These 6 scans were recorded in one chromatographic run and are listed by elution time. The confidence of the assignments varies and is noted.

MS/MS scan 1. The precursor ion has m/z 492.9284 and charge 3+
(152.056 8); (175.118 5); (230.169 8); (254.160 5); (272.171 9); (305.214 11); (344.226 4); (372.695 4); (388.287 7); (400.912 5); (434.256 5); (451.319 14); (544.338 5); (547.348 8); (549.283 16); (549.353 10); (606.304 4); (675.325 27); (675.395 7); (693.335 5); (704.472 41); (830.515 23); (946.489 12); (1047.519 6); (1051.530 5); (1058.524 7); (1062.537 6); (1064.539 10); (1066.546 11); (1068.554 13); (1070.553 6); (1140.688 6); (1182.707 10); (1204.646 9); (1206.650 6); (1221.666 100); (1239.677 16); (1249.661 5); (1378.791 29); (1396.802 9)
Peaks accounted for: 451.319 (y1 +K[TMTpro]) | 704.472 (y3 +PR) | 434.256 (b1 +[TMTpro]-E) | 549.283 (b2 +D) | 606.304 (b3 +G) | 344.226 (y3-NH3++) | 830.515 (y5-H3PO4) | 675.325 (b4-H3PO4) | 305.214 (whole tag)
Potential peptides:
#1 [TMTpro]-EDGS[Phospho]PRK[TMTpro]: 0.99

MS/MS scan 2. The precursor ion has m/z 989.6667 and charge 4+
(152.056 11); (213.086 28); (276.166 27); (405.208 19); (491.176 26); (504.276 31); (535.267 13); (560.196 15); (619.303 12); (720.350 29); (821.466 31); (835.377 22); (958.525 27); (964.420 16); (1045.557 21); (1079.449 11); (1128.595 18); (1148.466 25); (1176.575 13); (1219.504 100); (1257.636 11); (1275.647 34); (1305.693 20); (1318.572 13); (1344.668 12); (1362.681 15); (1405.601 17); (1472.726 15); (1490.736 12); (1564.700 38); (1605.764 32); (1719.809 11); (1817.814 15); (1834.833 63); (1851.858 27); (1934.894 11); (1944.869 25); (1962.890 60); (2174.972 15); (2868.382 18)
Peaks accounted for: 276.166 (y2 +TR) | 405.208 (y3 +E) | 504.276 (y4 +V) | 619.303 (y5 +D) | 720.350 (y6 +T) | 835.377 (y7 +D) | 964.420 (y8 +E) | 1079.449 (y9 +D) | 821.466 (b5) | 958.525 (b6 +H) | 1045.557 (b7 +S) | 1275.647 (b9 +TE) | 1362.681 (b10 +S) | 1490.736 (b11 +Q) | 1605.764 (b12 +D) | 1719.809 (b13 +N) | 1834.833 (b14 +D) | 1962.890 (b15 +Q) | 2174.972 (b17 +PD) | 1148.466 (y10-H3PO4) | 1219.504 (y11-H3PO4) | 1318.572 (y12-H3PO4) | 1405.601 (y13-H3PO4) | 1128.595 (b8-H2O) | 1257.636 (b9-H2O) | 1344.668 (b10-H2O) | 1472.726 (b11-H2O) | 1817.814 (b14-NH3) | 1944.869 (b15-H2O) | 1934.894 (a15) | 213.086 (PD internal) | 491.176 (PDYD internal)
Potential peptides:
#1 [TMTpro]-TVSTQHSTESQDNDQPDYDSVAS[Phospho]DEDTDVETR: 0.99

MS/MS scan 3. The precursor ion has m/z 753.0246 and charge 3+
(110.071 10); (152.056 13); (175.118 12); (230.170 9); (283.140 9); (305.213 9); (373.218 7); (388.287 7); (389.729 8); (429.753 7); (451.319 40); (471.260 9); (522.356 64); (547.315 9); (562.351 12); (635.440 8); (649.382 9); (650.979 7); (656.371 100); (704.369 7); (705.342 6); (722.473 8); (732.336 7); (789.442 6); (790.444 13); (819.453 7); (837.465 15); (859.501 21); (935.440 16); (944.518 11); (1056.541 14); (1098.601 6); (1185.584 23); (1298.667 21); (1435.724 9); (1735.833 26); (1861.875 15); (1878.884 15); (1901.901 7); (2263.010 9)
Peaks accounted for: 175.118 (y1 +R) | 373.218 (y3 +PT) | 562.351 (b3 +[TMTpro]-SIG) | 649.382 (b4 +S) | 789.442 (b6-H3PO4) | 305.213 (whole tag)
Potential peptides:
#1 [TMTpro]-SIGSAS[Phospho]PGPGQPPLSS[Phospho]PTR: 0.55
#2 [TMTpro]-SIGSAS[Phospho]PGPGQPPLS[Phospho]SPTR: 0.20
#3 [TMTpro]-SIGSASPGPGQPPLS[Phospho]S[Phospho]PTR: 0.10
Same sequence; the site is what is uncertain.

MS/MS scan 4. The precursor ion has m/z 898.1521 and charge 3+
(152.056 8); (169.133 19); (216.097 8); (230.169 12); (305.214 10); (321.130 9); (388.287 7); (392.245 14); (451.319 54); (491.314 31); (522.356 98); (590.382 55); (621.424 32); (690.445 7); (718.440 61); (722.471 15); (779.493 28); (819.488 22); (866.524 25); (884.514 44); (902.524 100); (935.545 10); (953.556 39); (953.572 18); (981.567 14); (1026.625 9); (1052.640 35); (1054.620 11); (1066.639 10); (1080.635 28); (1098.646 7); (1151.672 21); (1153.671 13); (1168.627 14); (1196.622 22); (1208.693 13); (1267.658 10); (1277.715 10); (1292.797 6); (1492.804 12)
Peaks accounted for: 451.319 (y1 +K[TMTpro]) | 522.356 (y2 +A) | 621.424 (y3 +V) | 722.471 (y4 +T) | 779.493 (y5 +G) | 866.524 (y6 +S) | 953.556 (y7 +S) | 1066.639 (y8 +L) | 1153.671 (y9 +S) | 392.245 (b1 +[TMTpro]-S) | 491.314 (b2 +V) | 590.382 (b3 +V) | 718.440 (b4 +Q) | 819.488 (b5 +T) | 1196.622 (b8 +T[Phospho]PV) | 1267.658 (b9 +A) | 935.545 (y7-H2O) | 902.524 (b6-H3PO4) | 1098.646 (b8-H3PO4) | 690.445 (a4) | 1168.627 (a8) | 216.097 (SQ internal) | 305.214 (whole tag)
Potential peptides:
#1 [TMTpro]-SVVQTT[Phospho]PVAGSQSLSSGTVAK[TMTpro]: 0.98

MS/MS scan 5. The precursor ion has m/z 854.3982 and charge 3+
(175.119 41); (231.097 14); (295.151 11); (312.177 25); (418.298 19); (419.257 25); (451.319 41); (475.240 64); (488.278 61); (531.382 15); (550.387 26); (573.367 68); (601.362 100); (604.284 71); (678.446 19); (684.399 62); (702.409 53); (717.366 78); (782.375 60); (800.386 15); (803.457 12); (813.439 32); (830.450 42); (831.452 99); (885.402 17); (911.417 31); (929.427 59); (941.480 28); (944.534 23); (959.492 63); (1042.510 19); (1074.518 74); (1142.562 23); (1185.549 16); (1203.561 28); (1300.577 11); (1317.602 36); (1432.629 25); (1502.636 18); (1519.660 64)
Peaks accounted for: 175.119 (y1 +R) | 312.177 (y2 +H) | 475.240 (y3 +Y) | 604.284 (y4 +E) | 717.366 (y5 +L) | 830.450 (y6 +L) | 959.492 (y7 +E) | 1074.518 (y8 +D) | 1203.561 (y9 +E) | 1317.602 (y10 +N) | 1432.629 (y11 +D) | 1519.660 (y12 +S) | 419.257 (b1 +[TMTpro]-N) | 800.386 (b4 +S[Phospho]IT) | 929.427 (b5 +E) | 1042.510 (b6 +I) | 295.151 (y2-NH3) | 941.480 (y7-H2O) | 1185.549 (y9-H2O) | 1300.577 (y10-NH3) | 1502.636 (y12-NH3) | 488.278 (b2-H3PO4) | 601.362 (b3-H3PO4) | 702.409 (b4-H3PO4) | 782.375 (b4-H2O) | 831.452 (b5-H3PO4) | 911.417 (b5-H2O) | 944.534 (b6-H3PO4) | 231.097 (TE internal)
Potential peptides:
#1 [TMTpro]-NS[Phospho]ITEISDNEDELLEYHR: 0.99

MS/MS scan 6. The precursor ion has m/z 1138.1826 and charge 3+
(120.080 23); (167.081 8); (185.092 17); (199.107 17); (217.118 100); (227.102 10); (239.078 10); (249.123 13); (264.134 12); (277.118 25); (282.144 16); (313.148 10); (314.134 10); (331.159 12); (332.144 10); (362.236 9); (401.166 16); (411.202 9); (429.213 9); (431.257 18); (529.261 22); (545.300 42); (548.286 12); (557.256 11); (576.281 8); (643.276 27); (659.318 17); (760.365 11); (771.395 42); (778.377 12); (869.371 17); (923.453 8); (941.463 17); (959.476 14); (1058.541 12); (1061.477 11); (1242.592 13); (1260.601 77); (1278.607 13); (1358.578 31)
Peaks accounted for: 217.118 (y2 +PT) | 332.144 (y3 +D) | 362.236 (b1 +[TMTpro]-G) | 643.276 (b4 +S[Phospho]GG) | 869.371 (b6 +PE) | 1358.578 (b11) | 199.107 (y2-H2O) | 314.134 (y3-H2O) | 1061.477 (y10-H2O) | 431.257 (b2-H3PO4) | 545.300 (b4-H3PO4) | 771.395 (b6-H3PO4) | 959.476 (b8-H3PO4) | 1058.541 (b9-H3PO4) | 1260.601 (b11-H3PO4) | 167.081 (PS-H2O internal) | 185.092 (PS internal) | 227.102 (PE internal) | 249.123 (FT internal) | 264.134 (PPS-H2O internal) | 277.118 (FE internal) | 282.144 (PPS internal) | 401.166 (PTSD internal) | 429.213 (PPSF internal) | 557.256 (PTSDGV internal) | 576.281 (PPSFF internal) | 120.080 (imm(F))
Potential peptides:
#1 [TMTpro]-GS[Phospho]GGPESTVSDPPSFFTTPTSDGVFELDPT: 0.90

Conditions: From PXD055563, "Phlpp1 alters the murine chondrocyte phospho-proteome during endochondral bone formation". The sample originates from Mus musculus. Cell lysis in SDS/TEAB, S-trap trypsin digestion, TMTpro labelling, basic pH fractionation into 12 concatenated fractions; part analysed as total proteome, rest Fe-NTA phosphopeptide enriched; nanoLC C18 120 min gradient, Orbitrap Eclipse DDA. Sample details: material: chondrocytes; extract: phosphopeptide enriched (Fe-NTA); fraction: 01. The peptides result from digestion with trypsin.